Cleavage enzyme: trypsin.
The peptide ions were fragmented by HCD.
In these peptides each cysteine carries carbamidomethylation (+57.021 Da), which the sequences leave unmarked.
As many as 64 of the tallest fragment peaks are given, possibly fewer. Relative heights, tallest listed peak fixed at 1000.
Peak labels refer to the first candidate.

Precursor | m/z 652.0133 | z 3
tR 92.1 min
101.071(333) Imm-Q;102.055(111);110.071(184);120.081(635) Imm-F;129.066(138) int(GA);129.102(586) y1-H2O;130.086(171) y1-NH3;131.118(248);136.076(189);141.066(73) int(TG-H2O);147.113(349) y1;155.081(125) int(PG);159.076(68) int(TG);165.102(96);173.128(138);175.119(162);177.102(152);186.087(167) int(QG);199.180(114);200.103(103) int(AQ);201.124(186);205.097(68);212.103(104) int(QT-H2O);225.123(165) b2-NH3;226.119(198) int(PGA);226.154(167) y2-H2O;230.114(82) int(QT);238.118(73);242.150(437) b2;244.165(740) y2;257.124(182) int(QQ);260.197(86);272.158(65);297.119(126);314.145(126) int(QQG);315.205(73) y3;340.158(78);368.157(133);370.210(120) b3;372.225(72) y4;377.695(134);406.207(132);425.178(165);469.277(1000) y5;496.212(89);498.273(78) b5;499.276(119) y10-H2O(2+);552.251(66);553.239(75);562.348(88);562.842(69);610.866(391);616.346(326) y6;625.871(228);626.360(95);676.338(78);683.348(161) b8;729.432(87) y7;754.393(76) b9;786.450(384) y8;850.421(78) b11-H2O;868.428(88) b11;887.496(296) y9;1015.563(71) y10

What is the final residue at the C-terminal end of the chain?
K, that is, lysine.

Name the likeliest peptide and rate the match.
LQQGAGAGAGGAQTGLFPGAPK (high, 99%)

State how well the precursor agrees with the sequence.
The calculated m/z equals 652.0096; accordingly, the error equals +5.8 ppm.

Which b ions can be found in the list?
b2, b3, b5, b8, b9 and b11.

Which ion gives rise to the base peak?
It is y5 at m/z 469.277: the last 5 residues (PGAPK), charge 1+.

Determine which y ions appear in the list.
y1, y2, y3, y4, y5, y6, y7, y8, y9 and y10.